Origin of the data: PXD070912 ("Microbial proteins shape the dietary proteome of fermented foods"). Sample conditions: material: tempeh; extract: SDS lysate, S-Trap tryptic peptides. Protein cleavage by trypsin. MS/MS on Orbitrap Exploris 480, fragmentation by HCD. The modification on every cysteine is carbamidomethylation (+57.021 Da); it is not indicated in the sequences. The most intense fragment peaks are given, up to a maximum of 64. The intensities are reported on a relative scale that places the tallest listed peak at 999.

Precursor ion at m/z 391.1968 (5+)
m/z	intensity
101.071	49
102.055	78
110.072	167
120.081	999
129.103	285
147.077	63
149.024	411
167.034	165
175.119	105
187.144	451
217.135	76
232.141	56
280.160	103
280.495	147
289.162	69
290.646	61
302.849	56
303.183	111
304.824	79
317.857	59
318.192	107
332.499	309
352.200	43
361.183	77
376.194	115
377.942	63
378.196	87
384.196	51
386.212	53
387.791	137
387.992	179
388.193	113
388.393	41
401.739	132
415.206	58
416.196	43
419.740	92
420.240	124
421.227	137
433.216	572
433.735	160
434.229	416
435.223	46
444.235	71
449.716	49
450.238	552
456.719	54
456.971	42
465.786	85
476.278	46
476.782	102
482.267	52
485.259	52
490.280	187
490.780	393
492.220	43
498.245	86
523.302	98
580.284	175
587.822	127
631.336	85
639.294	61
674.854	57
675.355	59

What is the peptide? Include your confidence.
KDAEFKTHPMKFMEGR
Conf.: almost certain

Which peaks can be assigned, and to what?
{"102.055": "immonium E", "110.072": "immonium H", "120.081": "immonium F", "175.119": "y1", "232.141": "y2", "332.499": "y8 3+", "361.183": "y3", "384.196": "y6 2+", "387.791": "p-NH3 5+", "387.992": "p-NH3 5+ 13C", "388.193": "p-NH3 5+ 13C2", "388.393": "p-NH3 5+ 13C3", "449.716": "y7 2+", "492.220": "y4", "498.245": "y8 2+", "639.294": "y5"}

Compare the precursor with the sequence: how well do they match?
Error +1.6 ppm vs. calculated m/z 391.1962.